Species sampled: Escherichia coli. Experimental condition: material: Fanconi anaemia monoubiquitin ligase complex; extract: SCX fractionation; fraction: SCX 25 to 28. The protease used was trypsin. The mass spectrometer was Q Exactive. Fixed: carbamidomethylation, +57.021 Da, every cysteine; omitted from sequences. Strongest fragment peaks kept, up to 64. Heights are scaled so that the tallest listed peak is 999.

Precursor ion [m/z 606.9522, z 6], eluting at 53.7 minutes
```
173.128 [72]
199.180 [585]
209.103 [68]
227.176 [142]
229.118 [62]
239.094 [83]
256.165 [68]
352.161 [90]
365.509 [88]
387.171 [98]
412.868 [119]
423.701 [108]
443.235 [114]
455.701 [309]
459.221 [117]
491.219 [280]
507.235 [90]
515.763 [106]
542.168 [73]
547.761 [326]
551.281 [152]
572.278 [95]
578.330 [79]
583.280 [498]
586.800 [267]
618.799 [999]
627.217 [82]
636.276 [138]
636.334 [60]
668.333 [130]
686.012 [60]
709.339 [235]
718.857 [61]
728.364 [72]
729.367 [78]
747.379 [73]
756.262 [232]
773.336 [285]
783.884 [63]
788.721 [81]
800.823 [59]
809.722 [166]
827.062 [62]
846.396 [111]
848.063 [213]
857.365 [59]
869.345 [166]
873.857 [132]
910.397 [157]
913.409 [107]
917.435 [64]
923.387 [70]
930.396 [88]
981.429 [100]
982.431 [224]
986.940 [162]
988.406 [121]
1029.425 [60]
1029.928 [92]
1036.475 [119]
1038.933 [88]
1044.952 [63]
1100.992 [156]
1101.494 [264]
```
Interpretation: LIDVHCDEIDDEQSRFVETVAALAHHEGM[Oxidation]GAR - 99%
Molecular formula: C152H238N46O54S2; Calculated monoisotopic mass: 3635.6733 Da; Explained intensity: 80%; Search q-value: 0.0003; Protein: Cytosine deaminase (codA, P25524); Protein positions: 211-242; Organism: Escherichia coli
Ions assigned:
mz,ion
199.180,a2
209.103,int AH
227.176,b2
229.118,int ID
256.165,int AAL
352.161,int DVH
365.509,y10^3
387.171,y7^2
412.868,y12^3
423.701,y8-64^2
443.235,y5-64
455.701,y8^2
459.221,y9-64^2
491.219,y9^2
507.235,y5
515.763,y10-64^2
542.168,int HCDE
547.761,y10^2
551.281,y11-64^2
572.278,y6-64
578.330,b5
583.280,y11^2
586.800,y12-64^2
618.799,y12^2
636.276,y6
636.334,y13-64^2
668.333,y13^2
709.339,y7-64
718.857,y14^2
728.364,y20^3
773.336,y7
809.722,y22^3
846.396,y8-64
848.063,y23^3
910.397,y8
913.409,b15^2
917.435,y9-64
981.429,y9
982.431,b8
986.940,b16^2
1036.475,b17^2
1100.992,b18^2
1101.494,b18^2 13C